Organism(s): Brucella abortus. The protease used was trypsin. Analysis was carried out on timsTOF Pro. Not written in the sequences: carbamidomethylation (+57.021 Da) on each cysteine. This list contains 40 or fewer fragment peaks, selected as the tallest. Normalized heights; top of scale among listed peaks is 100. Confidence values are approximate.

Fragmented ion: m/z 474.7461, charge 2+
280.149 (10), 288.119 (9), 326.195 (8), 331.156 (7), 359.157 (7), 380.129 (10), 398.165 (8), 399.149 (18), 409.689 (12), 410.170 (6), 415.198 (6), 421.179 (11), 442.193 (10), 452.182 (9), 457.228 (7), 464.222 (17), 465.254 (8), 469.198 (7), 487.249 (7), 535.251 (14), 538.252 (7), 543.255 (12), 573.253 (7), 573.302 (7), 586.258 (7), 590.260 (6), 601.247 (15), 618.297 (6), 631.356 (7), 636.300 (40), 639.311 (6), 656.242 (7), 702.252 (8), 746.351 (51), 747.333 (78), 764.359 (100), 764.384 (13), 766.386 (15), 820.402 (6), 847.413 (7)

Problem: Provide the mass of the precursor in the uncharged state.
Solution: The expression (m/z − 1.00728) × 2 evaluates to 947.478 Da.

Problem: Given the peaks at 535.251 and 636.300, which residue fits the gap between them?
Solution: The gap equals 101.049 and corresponds to threonine (T), which has a residue mass of 101.048.

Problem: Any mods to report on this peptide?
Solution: No, none.

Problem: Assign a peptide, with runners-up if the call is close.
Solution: AIQTADAMK
Assignment confidence: very high

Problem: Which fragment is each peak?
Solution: y7 = 764.359, y7-NH3 = 747.333, y7-H2O = 746.351, y6 = 636.300, y4 = 464.222, y5 = 535.251, internal TAD = 288.119, internal TADA = 359.157, y6-H2O = 618.297